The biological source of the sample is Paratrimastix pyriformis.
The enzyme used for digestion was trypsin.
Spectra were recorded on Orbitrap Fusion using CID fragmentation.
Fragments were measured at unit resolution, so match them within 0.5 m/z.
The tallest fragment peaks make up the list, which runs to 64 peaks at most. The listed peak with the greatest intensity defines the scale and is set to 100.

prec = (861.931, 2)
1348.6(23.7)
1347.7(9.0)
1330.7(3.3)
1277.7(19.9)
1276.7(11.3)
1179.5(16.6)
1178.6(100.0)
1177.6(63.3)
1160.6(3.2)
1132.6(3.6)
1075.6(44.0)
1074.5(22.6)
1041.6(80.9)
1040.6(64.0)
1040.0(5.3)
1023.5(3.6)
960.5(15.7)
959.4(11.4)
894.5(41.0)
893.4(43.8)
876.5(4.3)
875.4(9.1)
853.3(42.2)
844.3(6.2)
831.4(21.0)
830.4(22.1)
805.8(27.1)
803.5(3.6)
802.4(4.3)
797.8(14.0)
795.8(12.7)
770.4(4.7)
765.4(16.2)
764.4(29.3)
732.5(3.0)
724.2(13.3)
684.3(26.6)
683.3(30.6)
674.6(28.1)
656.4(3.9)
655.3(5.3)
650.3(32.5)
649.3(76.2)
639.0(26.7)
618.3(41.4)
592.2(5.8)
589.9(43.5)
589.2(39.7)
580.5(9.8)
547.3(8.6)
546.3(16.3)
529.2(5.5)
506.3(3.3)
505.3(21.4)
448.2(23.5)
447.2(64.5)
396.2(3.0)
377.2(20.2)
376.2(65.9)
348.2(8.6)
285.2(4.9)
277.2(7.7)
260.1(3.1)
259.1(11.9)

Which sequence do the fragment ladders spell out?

The precursor at m/z 861.931, charge 2+, has a neutral mass of 1721.847 Da.

y ions read from the C-terminal end; the starting point is water plus a proton (19.018):
y1 376.2: +357.2 = K(+229.16)
y2 505.3: +129.1 = E
y4 649.3: +144.0 = a gap that could be G + S
y5 764.4: +115.1 = D
y6 893.4: +129.0 = E
y7 1040.6: +147.2 = F
y8 1177.6: +137.0 = H
y9 1276.7: +99.1 = V
y10 1347.7: +71.0 = A
Intact peptide (MH+) less the final y ion: 375.2 = a gap (residues unknown)

We read the b series from the N-terminus, starting from a proton (1.007):
b2 277.2: +276.2 = a gap that could be E + F, or E + M(+15.99), or L/I + Y
b4 447.2: +170.0 = a gap that could be A + V, or G + L/I
b5 546.3: +99.1 = V
b6 683.3: +137.0 = H
b7 830.4: +147.1 = F
b8 959.4: +129.0 = E
b9 1074.5: +115.1 = D

Between the cleavages of b 277.2 and y 1347.7, by the precursor mass: 99.0 = V

Together the steps give (276.2 Da)VAVHFED(144.0 Da)EK[TMT6plex], with each open stretch written as its mass.

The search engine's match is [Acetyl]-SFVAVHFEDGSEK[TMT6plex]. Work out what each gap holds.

276.2: [Acetyl]-SF, 276.111 by calculation
144.0: GS, 144.053 by calculation
Its calculated mass is 1721.846 Da, and the precursor gives 1721.847.

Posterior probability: 0.99
Identified fragments: 376.2 is y1, 505.3 is y2, 649.3 is y4, 764.4 is y5, 893.4 is y6, 1040.6 is y7, 1177.6 is y8, 589.2 is y8²⁺, 1276.7 is y9, 639.0 is y9²⁺, 1347.7 is y10, 277.2 is b2, 447.2 is b4, 546.3 is b5, 683.3 is b6, 830.4 is b7, 959.4 is b8, 1074.5 is b9, 875.4 is y6-H2O, 1023.5 is y7-NH3, 1160.6 is y8-NH3, 1330.7 is y10-NH3, 259.1 is b2-H2O, 348.2 is a3, 655.3 is a6, 802.4 is a7, 674.6 is y10²⁺ or b12²⁺, 853.3 is parent-H2O²⁺, 377.2 is y1+i, 448.2 is b4+i, 506.3 is y2+i, 650.3 is y4+i, 765.4 is y5+i